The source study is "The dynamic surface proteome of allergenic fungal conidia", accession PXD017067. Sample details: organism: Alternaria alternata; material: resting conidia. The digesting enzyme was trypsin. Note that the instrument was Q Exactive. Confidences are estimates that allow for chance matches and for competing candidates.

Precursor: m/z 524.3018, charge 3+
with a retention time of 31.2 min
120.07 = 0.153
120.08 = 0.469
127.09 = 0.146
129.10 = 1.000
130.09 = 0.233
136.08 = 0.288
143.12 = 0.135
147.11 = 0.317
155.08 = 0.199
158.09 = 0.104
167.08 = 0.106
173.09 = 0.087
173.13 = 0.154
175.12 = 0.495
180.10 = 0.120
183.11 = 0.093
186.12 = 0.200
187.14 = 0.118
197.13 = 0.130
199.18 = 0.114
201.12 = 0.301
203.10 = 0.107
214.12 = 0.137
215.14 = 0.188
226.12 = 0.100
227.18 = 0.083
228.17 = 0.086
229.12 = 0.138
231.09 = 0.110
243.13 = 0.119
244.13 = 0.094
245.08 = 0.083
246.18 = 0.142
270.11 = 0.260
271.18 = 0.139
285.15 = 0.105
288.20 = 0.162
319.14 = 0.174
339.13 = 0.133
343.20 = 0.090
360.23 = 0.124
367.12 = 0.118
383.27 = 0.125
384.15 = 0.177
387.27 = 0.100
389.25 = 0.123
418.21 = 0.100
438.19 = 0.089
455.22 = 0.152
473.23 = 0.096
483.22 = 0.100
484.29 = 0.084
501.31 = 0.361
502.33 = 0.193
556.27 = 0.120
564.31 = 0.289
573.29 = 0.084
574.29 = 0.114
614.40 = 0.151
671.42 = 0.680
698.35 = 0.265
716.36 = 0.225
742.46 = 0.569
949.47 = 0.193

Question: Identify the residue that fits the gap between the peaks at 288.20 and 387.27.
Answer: The residue mass of valine (V) is 99.07, which matches the gap of 99.07.

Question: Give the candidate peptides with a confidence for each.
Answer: AATKDAGTIAGLNVLR
Reliability: 98%

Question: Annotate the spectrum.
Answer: 158.09 y1-NH3, 175.12 y1, 226.12 b3-H2O, 244.13 b3, 271.18 y2-NH3, 285.15 internal GLN, 288.20 y2, 343.20 internal AGTI, 387.27 y3, 484.29 y4-NH3, 501.31 y4, 614.40 y5, 671.42 y6, 698.35 b8-H2O, 716.36 b8, 742.46 y7